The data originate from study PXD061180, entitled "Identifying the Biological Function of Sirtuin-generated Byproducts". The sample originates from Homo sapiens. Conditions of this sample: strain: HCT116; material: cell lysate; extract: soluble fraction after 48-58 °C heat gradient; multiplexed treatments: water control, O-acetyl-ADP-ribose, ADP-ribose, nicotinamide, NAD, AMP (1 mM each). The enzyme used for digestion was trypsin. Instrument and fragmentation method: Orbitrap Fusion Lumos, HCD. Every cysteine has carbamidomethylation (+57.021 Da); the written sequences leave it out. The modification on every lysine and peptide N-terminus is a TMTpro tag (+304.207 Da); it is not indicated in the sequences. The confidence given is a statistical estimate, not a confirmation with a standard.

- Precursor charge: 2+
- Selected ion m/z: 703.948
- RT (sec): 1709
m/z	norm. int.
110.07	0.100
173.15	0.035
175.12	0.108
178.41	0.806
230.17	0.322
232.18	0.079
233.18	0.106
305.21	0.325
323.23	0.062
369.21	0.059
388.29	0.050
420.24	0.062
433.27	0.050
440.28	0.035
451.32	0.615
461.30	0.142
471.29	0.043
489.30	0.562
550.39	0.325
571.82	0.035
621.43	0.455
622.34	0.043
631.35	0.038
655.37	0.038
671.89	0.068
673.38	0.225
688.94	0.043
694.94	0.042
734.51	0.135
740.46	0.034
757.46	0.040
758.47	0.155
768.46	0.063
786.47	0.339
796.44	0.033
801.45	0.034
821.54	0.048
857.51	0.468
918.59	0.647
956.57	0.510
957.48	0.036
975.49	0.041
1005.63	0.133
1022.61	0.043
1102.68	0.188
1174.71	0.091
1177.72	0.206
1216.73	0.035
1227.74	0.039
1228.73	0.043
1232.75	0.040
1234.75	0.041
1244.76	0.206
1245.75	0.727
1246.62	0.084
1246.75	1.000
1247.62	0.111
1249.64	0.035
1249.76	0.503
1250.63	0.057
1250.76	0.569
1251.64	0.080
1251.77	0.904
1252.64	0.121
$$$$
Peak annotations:
ion	m/z
y6	918.59
y1	451.32
b2	489.30
b7	956.57
b6	857.51
y3	621.43
b5	786.47
cleaved tag	305.21
y2	550.39
b4	673.38
a5	758.47
a2	461.30
y4	734.51
y7	1005.63
b5-H2O	768.46
int(PSIA)	369.21
y5	821.54
b2-H2O	471.29
prec-H2O²⁺	694.94
b4-H2O	655.37
Top hit: PSPSIAVK, confident, 99%
Modifications: only the fixed ones
Molecular formula: C52[13C]14H113N11[15N]4O17
From protein: Zinc finger and BTB domain-containing protein 21 (ZBTB21, Q9ULJ3)
Residues: 176-183
Precursor neutral mass: 1405.881 Da